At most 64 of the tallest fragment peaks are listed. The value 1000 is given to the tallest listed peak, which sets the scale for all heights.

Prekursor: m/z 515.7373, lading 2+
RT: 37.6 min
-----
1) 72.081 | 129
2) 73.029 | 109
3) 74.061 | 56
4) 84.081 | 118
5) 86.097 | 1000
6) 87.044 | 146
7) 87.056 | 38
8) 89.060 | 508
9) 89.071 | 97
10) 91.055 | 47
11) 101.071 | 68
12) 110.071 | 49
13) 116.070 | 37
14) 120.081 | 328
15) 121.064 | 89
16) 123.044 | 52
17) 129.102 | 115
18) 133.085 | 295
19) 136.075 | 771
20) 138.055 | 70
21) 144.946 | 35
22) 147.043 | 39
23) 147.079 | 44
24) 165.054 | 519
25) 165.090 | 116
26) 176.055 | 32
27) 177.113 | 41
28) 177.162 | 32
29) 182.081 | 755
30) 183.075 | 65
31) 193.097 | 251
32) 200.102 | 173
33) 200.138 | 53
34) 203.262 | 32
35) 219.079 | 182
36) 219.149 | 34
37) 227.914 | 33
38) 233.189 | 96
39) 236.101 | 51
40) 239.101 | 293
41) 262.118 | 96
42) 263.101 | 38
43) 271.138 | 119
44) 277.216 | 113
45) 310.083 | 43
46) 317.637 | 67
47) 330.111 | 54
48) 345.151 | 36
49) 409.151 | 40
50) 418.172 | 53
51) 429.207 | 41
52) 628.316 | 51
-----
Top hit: AQAM[+15.9949]FNLGY
Probability: 99%
Competing matches: none in contention
Mods: oxidation on M4
Elemental formula: C46H67N11O14S
Precursor error: +1.0 ppm
Share of listed intensity explained: 51%
Bonds covered: 5 of 8
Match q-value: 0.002
Protein match: Protein sel-1 homolog 1 (SEL1L, Q9UBV2)
Location: 664-672
Protein's organism: Homo sapiens
Observed mass: 1029.460 Da
Stretches of unproven order: A1-Q2, F5-L7
Peaks accounted for: [(86.097, "imm. L/I"), (87.056, "imm. N"), (101.071, "imm. Q"), (120.081, "imm. F"), (136.075, "imm. Y"), (182.081, "y1"), (183.075, "b2-NH3"), (200.102, "b2"), (219.079, "internal-AM[+15.9949]"), (239.101, "y2"), (262.118, "internal-FN"), (271.138, "b3"), (409.151, "internal-M[+15.9949]FN"), (418.172, "b4")]

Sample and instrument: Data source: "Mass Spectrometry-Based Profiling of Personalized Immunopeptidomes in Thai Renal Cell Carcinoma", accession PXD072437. The sample analysed here came from Homo sapiens. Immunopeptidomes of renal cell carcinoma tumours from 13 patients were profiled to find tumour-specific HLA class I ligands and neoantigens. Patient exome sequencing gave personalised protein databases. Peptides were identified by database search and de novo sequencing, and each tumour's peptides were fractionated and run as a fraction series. Sample details: material: kidney tumour tissue; clinical group: renal cell carcinoma; extract: HLA class I immunopeptides (W6/32 immunoprecipitation); fraction: 5. Was there a digestion step? No, the peptides were measured without protease treatment. The experiment used Q Exactive HF as its mass spectrometer.